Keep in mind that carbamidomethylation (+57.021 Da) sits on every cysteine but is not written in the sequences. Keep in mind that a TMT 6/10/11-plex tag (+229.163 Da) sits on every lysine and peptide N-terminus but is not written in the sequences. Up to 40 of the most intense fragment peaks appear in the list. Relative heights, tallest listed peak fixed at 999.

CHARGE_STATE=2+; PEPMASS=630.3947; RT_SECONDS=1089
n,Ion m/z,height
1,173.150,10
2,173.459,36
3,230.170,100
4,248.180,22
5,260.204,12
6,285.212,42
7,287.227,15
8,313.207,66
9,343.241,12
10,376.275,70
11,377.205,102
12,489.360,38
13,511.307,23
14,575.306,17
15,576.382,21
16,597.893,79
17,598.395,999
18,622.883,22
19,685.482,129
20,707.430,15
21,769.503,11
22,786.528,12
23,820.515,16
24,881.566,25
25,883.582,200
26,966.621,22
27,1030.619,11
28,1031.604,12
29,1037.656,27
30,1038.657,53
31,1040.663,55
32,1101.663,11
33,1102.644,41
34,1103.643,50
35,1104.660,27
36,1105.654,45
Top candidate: M(+15.99)PTPVIK 0.99
Formula: C52[13C]8H104N10[15N]2O14S
Calculated mass: 1258.7725 Da
Share of listed intensity explained: 71%
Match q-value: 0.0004
Taxon: Homo sapiens
Residues the ladder does not order: P4-V5
Ion assignments: 230.170 -> cleaved tag, 343.241 -> y4++, 376.275 -> y1, 377.205 -> b1, 489.360 -> y2, 511.307 -> b3-CH4SO, 575.306 -> b3, 598.395 -> parent-CH4SO++, 685.482 -> y4, 707.430 -> b5-CH4SO, 769.503 -> y5-NH3, 786.528 -> y5, 820.515 -> b6-CH4SO, 883.582 -> y6

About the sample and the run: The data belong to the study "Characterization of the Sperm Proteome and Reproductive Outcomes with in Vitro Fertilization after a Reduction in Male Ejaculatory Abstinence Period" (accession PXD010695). Source organism: Homo sapiens. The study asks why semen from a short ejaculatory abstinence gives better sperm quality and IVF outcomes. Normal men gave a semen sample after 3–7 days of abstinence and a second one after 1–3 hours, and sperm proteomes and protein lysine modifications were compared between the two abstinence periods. Experimental condition: material: sperm from semen; clinical group: normal. The protease used was trypsin. Note that the data were acquired on Orbitrap Fusion with HCD fragmentation.